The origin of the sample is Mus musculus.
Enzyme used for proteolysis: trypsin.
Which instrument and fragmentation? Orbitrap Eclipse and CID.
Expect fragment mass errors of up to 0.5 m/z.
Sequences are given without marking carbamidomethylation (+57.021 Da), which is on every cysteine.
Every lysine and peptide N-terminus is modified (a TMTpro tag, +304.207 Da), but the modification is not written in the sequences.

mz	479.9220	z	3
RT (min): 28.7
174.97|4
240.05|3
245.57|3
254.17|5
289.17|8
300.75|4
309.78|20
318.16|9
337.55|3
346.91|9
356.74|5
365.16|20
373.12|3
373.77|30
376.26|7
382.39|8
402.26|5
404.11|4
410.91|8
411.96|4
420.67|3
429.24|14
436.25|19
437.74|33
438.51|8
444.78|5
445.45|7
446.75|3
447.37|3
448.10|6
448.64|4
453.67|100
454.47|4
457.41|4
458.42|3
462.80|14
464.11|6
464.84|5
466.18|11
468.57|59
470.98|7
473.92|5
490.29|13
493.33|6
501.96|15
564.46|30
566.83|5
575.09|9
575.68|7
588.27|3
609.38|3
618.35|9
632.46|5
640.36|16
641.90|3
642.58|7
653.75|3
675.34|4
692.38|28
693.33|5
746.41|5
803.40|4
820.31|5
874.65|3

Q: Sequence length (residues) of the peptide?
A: Number of residues: 9.

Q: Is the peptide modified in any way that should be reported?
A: No.

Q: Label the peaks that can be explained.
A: y2 289.17, b3^2 309.78, y5^2 346.91, b4^2 373.77, b1 376.26, y6^2 410.91, y3 436.25, b5^2 437.74, b2 490.29, b6^2 501.96, b3 618.35, y5 692.38, y5 isotope 693.33, b4 746.41

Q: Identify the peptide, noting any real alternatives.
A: ANQQQQFNR [0.99]

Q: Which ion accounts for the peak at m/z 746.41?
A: The peak at m/z 746.41 is b4: the first 4 residues (ANQQ), charge 1+.

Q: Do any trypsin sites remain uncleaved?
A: Missed cleavages: none.